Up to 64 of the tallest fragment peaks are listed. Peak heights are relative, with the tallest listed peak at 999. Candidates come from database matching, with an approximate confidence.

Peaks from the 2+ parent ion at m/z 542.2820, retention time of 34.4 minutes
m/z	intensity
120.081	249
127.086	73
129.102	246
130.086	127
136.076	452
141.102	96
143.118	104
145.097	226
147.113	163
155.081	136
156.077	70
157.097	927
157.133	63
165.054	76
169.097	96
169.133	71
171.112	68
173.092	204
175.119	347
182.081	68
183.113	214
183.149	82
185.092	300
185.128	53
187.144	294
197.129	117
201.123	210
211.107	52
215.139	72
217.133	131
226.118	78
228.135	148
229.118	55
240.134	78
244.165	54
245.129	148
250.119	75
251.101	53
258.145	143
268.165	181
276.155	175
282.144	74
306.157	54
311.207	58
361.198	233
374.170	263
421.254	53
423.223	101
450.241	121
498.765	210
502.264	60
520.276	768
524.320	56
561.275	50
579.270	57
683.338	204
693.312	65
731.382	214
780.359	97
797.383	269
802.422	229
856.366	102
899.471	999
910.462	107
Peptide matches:
1) SPPAGLAEWR 99%
Mods: none
Cleavages seen: 7 of 9
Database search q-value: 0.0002
Taxon: Mus musculus
Neutral mass: 1082.549 Da
Cleavage: one end was not made by the enzyme
Residues whose order the peaks leave open: G5-L6, A7-E8
Identified fragments: y1+ = 175.12, y2+ = 361.20, y4+ = 561.28, y6+ = 731.38, y7+ = 802.42, y8+ = 899.47, y8++ = 450.24, y9++ = 498.77, b2+ = 185.09, b3+ = 282.14, a2+ = 157.10, int PAG = 226.12

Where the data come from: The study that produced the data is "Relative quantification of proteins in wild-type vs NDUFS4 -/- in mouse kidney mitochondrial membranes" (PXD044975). The sample originates from Mus musculus. The sample: material: kidney mitochondrial membranes; genotype: wild type; health: healthy; time: age 4-5 weeks. The proteins had been digested by trypsin. Instrument = Q Exactive HF; fragmentation = HCD.